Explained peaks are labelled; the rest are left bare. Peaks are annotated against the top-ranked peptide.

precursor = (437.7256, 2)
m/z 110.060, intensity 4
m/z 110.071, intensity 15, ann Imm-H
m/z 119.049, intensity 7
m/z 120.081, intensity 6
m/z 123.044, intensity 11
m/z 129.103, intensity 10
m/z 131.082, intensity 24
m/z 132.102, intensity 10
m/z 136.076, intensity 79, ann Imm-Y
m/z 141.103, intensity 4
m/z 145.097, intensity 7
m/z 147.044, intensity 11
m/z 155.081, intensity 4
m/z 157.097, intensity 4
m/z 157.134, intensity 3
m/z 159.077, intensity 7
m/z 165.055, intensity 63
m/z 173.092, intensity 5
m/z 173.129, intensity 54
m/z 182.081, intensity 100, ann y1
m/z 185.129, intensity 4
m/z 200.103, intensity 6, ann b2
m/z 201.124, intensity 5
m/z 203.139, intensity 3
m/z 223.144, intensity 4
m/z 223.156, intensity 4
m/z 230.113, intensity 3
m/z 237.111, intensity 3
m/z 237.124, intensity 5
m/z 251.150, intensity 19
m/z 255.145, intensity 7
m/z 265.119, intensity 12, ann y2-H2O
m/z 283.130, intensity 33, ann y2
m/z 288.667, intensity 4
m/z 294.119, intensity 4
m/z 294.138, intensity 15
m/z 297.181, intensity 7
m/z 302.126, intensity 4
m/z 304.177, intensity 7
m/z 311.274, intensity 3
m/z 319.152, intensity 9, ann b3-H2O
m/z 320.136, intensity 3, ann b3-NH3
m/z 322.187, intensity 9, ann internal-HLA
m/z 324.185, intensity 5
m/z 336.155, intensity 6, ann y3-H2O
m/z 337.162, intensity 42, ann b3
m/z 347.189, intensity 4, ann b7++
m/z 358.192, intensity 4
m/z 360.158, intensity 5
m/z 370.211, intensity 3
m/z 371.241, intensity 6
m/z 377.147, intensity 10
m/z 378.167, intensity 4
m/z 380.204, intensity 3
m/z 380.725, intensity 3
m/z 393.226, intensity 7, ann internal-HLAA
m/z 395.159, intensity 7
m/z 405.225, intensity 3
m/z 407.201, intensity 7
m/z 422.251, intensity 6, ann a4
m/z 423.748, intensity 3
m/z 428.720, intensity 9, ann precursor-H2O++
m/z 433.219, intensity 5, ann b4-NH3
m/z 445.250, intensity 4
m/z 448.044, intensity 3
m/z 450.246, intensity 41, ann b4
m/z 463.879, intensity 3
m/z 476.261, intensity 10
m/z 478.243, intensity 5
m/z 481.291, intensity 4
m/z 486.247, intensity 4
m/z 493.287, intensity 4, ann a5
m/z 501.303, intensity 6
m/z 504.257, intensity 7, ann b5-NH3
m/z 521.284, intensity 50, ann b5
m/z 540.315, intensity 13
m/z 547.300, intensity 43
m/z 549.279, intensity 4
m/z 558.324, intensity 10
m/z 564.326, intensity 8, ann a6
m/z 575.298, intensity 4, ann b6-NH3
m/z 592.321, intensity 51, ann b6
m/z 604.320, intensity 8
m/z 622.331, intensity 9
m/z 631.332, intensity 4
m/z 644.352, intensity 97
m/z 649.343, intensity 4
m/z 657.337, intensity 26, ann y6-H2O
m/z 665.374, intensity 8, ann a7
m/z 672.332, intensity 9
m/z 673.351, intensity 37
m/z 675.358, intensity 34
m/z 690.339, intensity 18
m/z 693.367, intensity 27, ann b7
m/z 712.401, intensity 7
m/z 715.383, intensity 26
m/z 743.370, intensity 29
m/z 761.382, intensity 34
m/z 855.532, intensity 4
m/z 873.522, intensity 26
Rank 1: AQHLAATY
Match confidence: very high, 99%
Monoisotopic mass: 873.4345 Da
Error: +2.5 ppm
Intensity explained: 40%
Bond coverage: 6 of 7
From protein: Glycerol-3-phosphate dehydrogenase, mitochondrial (GPD2, P43304)
Location: 494-501
Species: Homo sapiens
Measured neutral mass: 873.437 Da

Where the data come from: Biological source: Homo sapiens. Sample details: material: primary tumor tissue (colon); clinical group: colorectal adenocarcinoma; extract: HLA class I peptides (W6/32 immunoprecipitation). Proteolytic digestion was not part of the sample preparation. Run on Orbitrap Ascend.